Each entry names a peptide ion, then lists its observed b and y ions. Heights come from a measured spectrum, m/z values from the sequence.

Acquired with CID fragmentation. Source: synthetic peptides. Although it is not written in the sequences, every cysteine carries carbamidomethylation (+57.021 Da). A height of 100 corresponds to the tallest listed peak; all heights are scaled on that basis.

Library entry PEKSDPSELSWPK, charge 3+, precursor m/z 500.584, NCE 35
147.113 0.4 [y1]
178.102 0.1 [b3(2+)]
227.103 3.8 [b2]
244.166 9.5 [y2]
259.142 0.1 [y4(2+)]
279.132 28.8 [b5(2+)]
315.684 1.7 [y5(2+)]
327.658 3.5 [b6(2+)]
355.198 2.0 [b3]
371.174 18.1 [b7(2+)]
380.205 0.7 [y6(2+)]
423.721 1.0 [y7(2+)]
430.245 4.5 [y3]
435.696 21.0 [b8(2+)]
442.230 3.1 [b4]
472.248 100.0 [y8(2+)]
492.238 12.5 [b9(2+)]
517.277 23.6 [y4]
529.761 0.5 [y9(2+)]
535.754 2.0 [b10(2+)]
557.257 45.3 [b5]
628.793 4.1 [b11(2+)]
630.361 30.6 [y5]
637.325 11.2 [y11(2+)]
654.309 1.6 [b6]
677.320 1.4 [b12(2+)]
701.846 8.5 [y12(2+)]
741.341 3.6 [b7]
759.404 16.3 [y6]
846.436 5.5 [y7]
870.384 3.1 [b8]
943.488 14.5 [y8]
983.468 0.5 [b9]
1070.500 0.5 [b10]
1145.547 0.5 [y10]
1256.579 0.2 [b11]

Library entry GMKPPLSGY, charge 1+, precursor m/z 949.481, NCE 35
317.164 0.1 [b3]
326.135 0.4 [y3]
414.217 1.3 [b4]
439.219 0.3 [y4]
511.270 0.1 [b5]
536.271 4.1 [y5]
624.354 3.2 [b6]
633.324 100.0 [y6]
711.386 9.3 [b7]
761.419 10.2 [y7]
768.407 4.8 [b8]
892.460 0.3 [y8]

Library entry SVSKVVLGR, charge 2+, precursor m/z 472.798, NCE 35
175.119 2.4 [y1]
187.108 9.4 [b2]
201.621 0.3 [b4(2+)]
232.140 9.6 [y2]
251.155 0.1 [b5(2+)]
272.184 5.5 [y5(2+)]
274.140 4.5 [b3]
336.232 10.2 [y6(2+)]
345.224 19.0 [y3]
357.231 0.2 [b7(2+)]
379.748 89.4 [y7(2+)]
402.235 6.9 [b4]
429.282 6.6 [y8(2+)]
444.293 71.5 [y4]
501.303 19.8 [b5]
543.361 100.0 [y5]
600.372 6.9 [b6]
671.456 13.9 [y6]
713.456 4.8 [b7]
758.488 49.9 [y7]
770.477 1.5 [b8]
857.557 0.1 [y8]

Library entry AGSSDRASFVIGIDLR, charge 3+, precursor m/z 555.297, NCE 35
175.119 2.4 [y1]
202.119 0.2 [y3(2+)]
216.098 0.5 [b3]
287.171 1.0 [y5(2+)]
288.203 10.2 [y2]
303.130 0.3 [b4]
323.151 1.4 [b7(2+)]
343.713 17.0 [y6(2+)]
393.248 5.4 [y7(2+)]
403.230 10.2 [y3]
418.157 5.5 [b5]
440.201 13.1 [b9(2+)]
466.782 3.9 [y8(2+)]
489.736 52.3 [b10(2+)]
510.298 9.0 [y9(2+)]
516.314 26.0 [y4]
546.278 100.0 [b11(2+)]
573.336 86.9 [y5]
574.258 32.1 [b6]
574.788 32.1 [b12(2+)]
623.867 3.7 [y11(2+)]
631.330 12.9 [b13(2+)]
645.295 3.4 [b7]
681.380 3.7 [y12(2+)]
686.420 35.4 [y6]
688.844 11.1 [b14(2+)]
724.896 4.4 [y13(2+)]
732.327 13.0 [b8]
745.386 4.9 [b15(2+)]
768.412 4.4 [y14(2+)]
785.488 4.0 [y7]
796.923 4.2 [y15(2+)]
879.396 7.1 [b9]
932.556 2.1 [y8]
978.464 21.6 [b10]
1019.588 0.2 [y9]
1091.548 0.6 [b11]
1148.569 0.7 [b12]
1376.680 0.1 [b14]

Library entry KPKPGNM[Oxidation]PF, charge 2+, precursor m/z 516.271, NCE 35
166.086 2.8 [y1]
226.155 57.1 [b2]
263.139 100.0 [y2]
354.250 26.2 [b3]
385.205 10.8 [b7(2+)]
403.697 1.3 [y7(2+)]
410.174 7.9 [y3]
433.731 19.4 [b8(2+)]
451.303 6.0 [b4]
452.223 52.1 [y8(2+)]
581.239 1.2 [y5]
622.367 9.9 [b6]
678.292 66.0 [y6]
769.403 79.1 [b7]
806.387 52.9 [y7]
866.455 0.6 [b8]
903.439 43.5 [y8]